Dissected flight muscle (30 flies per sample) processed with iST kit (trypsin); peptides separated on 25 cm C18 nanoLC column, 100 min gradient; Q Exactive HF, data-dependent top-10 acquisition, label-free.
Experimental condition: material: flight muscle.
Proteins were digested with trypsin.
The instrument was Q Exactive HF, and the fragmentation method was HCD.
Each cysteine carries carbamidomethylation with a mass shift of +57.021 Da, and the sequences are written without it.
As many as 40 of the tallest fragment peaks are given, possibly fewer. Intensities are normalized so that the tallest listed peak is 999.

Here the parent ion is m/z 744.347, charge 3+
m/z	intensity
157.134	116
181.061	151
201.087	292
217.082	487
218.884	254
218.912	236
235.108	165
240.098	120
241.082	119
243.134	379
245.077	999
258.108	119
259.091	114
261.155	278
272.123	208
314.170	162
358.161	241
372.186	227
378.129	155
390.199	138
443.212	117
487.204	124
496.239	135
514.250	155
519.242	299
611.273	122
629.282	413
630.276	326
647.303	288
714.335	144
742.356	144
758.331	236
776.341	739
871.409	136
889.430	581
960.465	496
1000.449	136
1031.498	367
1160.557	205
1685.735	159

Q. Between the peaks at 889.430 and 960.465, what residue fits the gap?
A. The spacing of 71.035 matches alanine (A), whose residue mass is 71.037.

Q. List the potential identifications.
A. {"DELQ[Deamidated]AALEEAEAALEQEENK": 0.99}

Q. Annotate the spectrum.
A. 201.087: internal Q[Deamidated]A; 217.082: a2+; 240.098: internal EQ-H2O; 241.082: internal EE-H2O; 243.134: internal EL; 245.077: b2+; 258.108: internal EQ; 259.091: internal EE; 261.155: y2+; 272.123: internal Q[Deamidated]AA; 314.170: internal LQ[Deamidated]A; 358.161: b3+; 372.186: y3-H2O+; 390.199: y3+; 443.212: internal ELQ[Deamidated]A; 487.204: b4+; 519.242: y4+; 611.273: b6-H2O+; 629.282: b6+; 630.276: y5-NH3+; 647.303: y5+; 742.356: b7+; 758.331: y6-H2O+; 776.341: y6+; 871.409: b8+; 889.430: y7+; 960.465: y8+; 1000.449: b9+; 1031.498: y9+; 1160.557: y10+